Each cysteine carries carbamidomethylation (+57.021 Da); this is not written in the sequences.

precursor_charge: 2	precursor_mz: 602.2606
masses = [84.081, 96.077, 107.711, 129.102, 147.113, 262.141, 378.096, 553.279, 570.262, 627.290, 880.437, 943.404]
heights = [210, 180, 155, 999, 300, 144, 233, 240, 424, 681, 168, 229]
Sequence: M(+15.99)DDAKPHMDK
How sure: 90%
Lower-ranked matches: none found
Modified residues: oxidation on M1 | Chemical formula: C48H78N14O18S2 | Calculated mass: 1202.5060 Da | Share of listed intensity explained: 75% | Bonds covered: 4 of 9 | Protein: CHK kinase-like domain-containing protein (A0A7M7IU12) | Residues: 222-231 | Taxon: Nasonia vitripennis
Fragment assignments:
84.081,imm(K-NH3)
129.102,y1-H2O
147.113,y1
262.141,y2
378.096,b3
570.262,parent-CH4SO++
627.290,y5

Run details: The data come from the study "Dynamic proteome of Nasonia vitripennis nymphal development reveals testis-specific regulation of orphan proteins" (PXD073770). This sample is of Nasonia vitripennis origin. Enzyme: trypsin. Acquired on Q Exactive HF.